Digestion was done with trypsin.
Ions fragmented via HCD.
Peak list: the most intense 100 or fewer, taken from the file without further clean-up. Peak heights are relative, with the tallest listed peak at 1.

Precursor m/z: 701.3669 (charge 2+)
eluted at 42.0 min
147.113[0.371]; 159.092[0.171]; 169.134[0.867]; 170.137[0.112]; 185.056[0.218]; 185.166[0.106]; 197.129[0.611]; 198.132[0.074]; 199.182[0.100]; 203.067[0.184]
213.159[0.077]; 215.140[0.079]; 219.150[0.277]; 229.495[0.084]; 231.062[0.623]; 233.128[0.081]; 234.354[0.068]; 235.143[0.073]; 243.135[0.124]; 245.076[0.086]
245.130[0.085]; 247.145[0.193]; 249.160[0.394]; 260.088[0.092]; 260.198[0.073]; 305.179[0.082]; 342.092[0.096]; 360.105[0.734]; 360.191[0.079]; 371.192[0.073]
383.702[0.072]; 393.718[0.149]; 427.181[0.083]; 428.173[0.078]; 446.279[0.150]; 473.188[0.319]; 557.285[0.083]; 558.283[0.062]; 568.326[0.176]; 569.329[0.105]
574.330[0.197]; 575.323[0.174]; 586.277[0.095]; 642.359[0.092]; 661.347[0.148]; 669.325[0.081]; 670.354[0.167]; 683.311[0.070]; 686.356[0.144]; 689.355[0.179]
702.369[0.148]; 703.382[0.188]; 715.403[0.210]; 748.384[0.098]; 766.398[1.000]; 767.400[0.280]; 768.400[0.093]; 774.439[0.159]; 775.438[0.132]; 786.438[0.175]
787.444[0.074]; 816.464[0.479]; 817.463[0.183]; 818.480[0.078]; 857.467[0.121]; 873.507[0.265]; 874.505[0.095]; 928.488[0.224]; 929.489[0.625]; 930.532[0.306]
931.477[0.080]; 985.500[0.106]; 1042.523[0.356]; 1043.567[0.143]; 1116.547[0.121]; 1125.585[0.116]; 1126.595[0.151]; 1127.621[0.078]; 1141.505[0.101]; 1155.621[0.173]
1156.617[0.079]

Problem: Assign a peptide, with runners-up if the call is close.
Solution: DDELLLQEWLK, probability 0.99

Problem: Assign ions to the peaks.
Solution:
147.113 → y1
159.092 → immonium W
203.067 → a2
231.062 → b2
260.198 → y2
342.092 → b3-H2O
360.105 → b3
371.192 → internal LQE
446.279 → y3
473.188 → b4
558.283 → a5
575.323 → y4
586.277 → b5
686.356 → y5-NH3
703.382 → y5
816.464 → y6
817.463 → y6 iso1
Another precursor seems to contribute: HVLAFFAASDGIVLENLASK [z=3] - b5 568.326, y7 774.439, b7 786.438, b8 857.467, y8 873.507, b11 1116.547